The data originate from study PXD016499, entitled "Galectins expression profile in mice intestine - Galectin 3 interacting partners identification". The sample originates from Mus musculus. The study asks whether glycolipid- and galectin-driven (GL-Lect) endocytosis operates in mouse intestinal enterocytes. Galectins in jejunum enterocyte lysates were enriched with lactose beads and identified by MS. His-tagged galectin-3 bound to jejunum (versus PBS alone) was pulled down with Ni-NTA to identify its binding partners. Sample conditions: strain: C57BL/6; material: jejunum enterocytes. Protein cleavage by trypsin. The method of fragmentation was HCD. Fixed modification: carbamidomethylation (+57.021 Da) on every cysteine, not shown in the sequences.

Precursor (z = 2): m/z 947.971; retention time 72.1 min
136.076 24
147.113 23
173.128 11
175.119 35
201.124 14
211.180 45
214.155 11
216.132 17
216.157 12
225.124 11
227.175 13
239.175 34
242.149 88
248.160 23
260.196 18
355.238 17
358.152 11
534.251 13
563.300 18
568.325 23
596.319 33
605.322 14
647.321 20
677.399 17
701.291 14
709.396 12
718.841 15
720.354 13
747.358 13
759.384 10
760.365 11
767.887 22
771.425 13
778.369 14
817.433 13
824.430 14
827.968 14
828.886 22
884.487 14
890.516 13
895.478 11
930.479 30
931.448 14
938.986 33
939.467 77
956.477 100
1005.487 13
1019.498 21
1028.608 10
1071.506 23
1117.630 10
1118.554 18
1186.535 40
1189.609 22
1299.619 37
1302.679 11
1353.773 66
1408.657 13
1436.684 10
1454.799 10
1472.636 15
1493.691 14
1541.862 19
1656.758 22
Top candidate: (+26.02)-IVYGHLDDPANQEIER
P(correct): 0.65
Fragment assignments:
m/z 136.076: imm Y
m/z 175.119: y1
m/z 211.180: a2
m/z 239.175: b2
m/z 358.152: internal YGH
m/z 568.325: a5
m/z 596.319: b5
m/z 709.396: b6
m/z 718.841: y12^2
m/z 747.358: y13^2
m/z 824.430: b7
m/z 828.886: y14^2
m/z 939.467: b8
m/z 956.477: y8
m/z 1071.506: y9
m/z 1186.535: y10
m/z 1299.619: y11
m/z 1436.684: y12
m/z 1493.691: y13
m/z 1656.758: y14